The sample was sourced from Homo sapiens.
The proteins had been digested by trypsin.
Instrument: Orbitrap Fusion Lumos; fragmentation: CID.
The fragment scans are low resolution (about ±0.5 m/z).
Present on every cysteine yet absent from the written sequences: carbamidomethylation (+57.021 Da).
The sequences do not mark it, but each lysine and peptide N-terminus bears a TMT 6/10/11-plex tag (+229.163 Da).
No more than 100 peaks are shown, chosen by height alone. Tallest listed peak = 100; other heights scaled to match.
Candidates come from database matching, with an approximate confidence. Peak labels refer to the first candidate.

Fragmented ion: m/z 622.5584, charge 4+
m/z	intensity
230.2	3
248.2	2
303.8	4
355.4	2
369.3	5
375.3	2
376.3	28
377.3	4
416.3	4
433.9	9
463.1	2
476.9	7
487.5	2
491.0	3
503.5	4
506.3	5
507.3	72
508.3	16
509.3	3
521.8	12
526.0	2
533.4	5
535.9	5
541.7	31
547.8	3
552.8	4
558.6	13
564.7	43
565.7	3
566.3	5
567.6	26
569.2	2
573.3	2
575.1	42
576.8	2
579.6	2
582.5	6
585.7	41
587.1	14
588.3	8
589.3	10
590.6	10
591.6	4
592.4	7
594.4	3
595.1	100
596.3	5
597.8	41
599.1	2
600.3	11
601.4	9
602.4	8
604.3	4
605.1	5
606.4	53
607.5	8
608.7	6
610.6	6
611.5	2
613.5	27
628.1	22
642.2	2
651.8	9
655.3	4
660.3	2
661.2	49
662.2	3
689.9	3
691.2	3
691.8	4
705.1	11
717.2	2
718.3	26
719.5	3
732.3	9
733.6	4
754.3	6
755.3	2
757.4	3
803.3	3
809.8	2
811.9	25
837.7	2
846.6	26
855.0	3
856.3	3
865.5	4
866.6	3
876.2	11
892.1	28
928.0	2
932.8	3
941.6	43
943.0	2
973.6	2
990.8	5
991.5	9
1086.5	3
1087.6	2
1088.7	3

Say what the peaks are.
y_1 +K at 376.3; y_2 +M at 507.3; y_3 +V at 606.4; y_5 +CV at 865.5; y_12(2+) at 876.2; b_2 +GE at 416.3; b_4 +PS at 600.3; b_6(2+) +HE at 433.9; b_8(2+) +NN at 547.8; b_10(2+) +RQ at 689.9; b_13(2+) +EDC at 892.1; b_13(3+) at 595.1; b_14(2+) +V at 941.6; b_14(3+) at 628.1; b_15(3+) +V at 661.2; y_3-NH3 at 589.3; b_12(3+) or y_11(3+) at 541.7; b_12(2+) or y_11(2+) at 811.9; y_1 13C at 377.3; y_2 13C at 508.3; y_3 13C at 607.5; y_5 13C at 866.6

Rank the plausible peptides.
GEPSHENNRQEDCVVMK (0.99)

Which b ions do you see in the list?
b2, b4, b6, b8, b10, b13, b14 and b15.

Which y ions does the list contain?
y1, y2, y3, y5 and y12.

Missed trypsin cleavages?
The number of missed sites is 1: after R9.

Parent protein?
Macrophage mannose receptor 1 (MRC1, P22897), residues 451 to 467.